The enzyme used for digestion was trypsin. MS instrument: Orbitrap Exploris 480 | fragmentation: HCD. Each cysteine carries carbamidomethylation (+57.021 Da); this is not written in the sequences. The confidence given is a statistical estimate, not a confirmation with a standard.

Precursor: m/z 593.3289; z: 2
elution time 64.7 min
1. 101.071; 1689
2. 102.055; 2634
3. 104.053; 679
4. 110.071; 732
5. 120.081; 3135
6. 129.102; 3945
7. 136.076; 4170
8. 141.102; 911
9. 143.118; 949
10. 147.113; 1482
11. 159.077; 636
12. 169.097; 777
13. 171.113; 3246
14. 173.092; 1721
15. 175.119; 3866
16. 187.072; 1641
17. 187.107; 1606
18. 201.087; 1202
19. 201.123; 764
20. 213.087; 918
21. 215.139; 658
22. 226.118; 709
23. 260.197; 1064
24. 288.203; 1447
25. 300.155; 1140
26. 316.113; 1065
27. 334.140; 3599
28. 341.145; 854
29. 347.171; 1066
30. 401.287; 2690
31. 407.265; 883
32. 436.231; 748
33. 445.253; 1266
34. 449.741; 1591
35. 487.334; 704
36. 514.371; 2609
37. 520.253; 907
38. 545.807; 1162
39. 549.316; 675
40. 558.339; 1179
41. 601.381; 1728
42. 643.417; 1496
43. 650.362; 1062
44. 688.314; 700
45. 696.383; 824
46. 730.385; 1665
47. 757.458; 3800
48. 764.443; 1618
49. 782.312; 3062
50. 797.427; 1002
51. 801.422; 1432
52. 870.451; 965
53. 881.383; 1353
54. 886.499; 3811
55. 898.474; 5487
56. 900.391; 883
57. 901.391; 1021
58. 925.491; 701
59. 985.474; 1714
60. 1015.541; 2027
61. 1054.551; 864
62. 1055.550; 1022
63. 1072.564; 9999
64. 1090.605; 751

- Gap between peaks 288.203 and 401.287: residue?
  The gap equals 113.084 and corresponds to leucine or isoleucine (L/I), which has a residue mass of 113.084.

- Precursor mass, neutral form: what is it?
  The m/z less the proton mass (1.00728), all multiplied by 2, is 1184.643 Da.

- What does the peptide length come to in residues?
  It has 10 residues.

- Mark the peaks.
  175.119  y1 +R
288.203  y2 +L
401.287  y3 +L
514.371  y4 +I
643.417  y5 +E
757.458  y6 +N
886.499  y7 +E
1015.541  y8 +E
1072.564  y9 +G
171.113  b2 +IG
300.155  b3 +E
1054.551  y9-H2O
143.118  a2
316.113  int GEE
102.055  imm(E)
1055.550  y9-H2O+i

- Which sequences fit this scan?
  IGEENEILLR
P(correct): 99%
Likely also present: HLGPDM(+15.99)DVPAGDIGVGGR, 3+, precursor 593.62. Ions: y5 445.253, b5 520.253, y6 558.339, y8 730.385, b7 782.312, y9 801.422, b8 881.383, y10 898.474